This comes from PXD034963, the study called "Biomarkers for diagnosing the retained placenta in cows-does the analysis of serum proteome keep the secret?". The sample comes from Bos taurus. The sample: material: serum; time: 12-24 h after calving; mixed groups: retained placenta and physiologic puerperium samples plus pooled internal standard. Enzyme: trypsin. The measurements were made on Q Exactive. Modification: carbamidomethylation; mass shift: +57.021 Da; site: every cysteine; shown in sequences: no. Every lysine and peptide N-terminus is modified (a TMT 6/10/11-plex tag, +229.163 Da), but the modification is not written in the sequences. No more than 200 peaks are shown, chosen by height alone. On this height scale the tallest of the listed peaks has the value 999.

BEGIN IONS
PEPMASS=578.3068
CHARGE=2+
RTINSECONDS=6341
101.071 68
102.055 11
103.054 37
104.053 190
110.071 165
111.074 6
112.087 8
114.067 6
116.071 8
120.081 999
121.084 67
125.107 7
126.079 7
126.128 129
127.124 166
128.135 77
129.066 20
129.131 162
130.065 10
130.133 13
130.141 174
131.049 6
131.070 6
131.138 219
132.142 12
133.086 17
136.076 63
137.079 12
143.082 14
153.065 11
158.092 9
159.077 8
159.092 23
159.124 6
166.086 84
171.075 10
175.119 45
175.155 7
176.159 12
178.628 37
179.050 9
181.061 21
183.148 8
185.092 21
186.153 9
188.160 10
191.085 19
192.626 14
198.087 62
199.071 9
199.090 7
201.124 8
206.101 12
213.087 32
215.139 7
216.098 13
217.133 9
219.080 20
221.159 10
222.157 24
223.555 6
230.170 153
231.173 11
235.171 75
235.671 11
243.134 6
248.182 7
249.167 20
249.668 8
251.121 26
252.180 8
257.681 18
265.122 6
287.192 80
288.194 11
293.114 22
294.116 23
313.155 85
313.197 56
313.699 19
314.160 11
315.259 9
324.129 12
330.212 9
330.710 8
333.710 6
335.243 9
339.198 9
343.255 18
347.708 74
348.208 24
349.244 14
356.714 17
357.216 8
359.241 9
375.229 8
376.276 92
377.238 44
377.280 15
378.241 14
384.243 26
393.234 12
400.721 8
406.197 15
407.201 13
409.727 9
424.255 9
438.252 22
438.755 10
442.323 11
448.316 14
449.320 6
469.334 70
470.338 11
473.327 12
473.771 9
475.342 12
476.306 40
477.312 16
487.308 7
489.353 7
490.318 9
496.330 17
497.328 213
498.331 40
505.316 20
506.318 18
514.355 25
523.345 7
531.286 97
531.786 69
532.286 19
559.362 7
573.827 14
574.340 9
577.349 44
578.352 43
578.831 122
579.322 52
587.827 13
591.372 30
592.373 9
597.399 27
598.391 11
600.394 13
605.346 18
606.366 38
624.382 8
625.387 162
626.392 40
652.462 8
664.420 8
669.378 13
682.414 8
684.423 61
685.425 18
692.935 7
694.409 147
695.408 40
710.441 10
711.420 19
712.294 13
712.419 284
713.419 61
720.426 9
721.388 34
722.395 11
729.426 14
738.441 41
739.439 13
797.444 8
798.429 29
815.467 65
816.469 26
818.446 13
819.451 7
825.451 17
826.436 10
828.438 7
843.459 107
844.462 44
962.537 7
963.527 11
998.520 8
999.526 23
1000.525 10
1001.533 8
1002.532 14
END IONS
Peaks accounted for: {"166.086": "y1", "313.155": "y2", "287.192": "b1", "384.243": "b2", "497.328": "b3", "625.387": "b4", "712.419": "b5", "843.459": "b6", "694.409": "b5-H2O", "825.451": "b6-H2O", "826.436": "b6-NH3", "469.334": "a3", "684.423": "a5", "815.467": "a6", "191.085": "internal SM-CO", "198.087": "internal QS-H2O", "216.098": "internal QS", "219.080": "internal SM", "101.071": "immonium Q", "104.053": "immonium M", "120.081": "immonium F", "230.170": "cleaved tag", "126.128": "reporter", "127.124": "reporter", "128.135": "reporter", "129.131": "reporter", "130.133": "reporter", "130.141": "reporter", "131.138": "reporter", "121.084": "immonium F isotope", "132.142": "reporter isotope", "199.090": "internal QS-H2O isotope", "231.173": "cleaved tag isotope", "288.194": "b1 isotope", "314.160": "y2 isotope", "470.338": "a3 isotope", "498.331": "b3 isotope", "626.392": "b4 isotope", "685.425": "a5 isotope", "695.408": "b5-H2O isotope", "713.419": "b5 isotope", "816.469": "a6 isotope", "844.462": "b6 isotope"}
Suggested sequence: GPIQSMFF 99%
PTMs: only the fixed ones
Formula: C52[13C]4H83N10[15N]O13S
Monoisotopic mass: 1154.5997 Da
Explained intensity: 60%
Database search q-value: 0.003
Residues the ladder does not order: none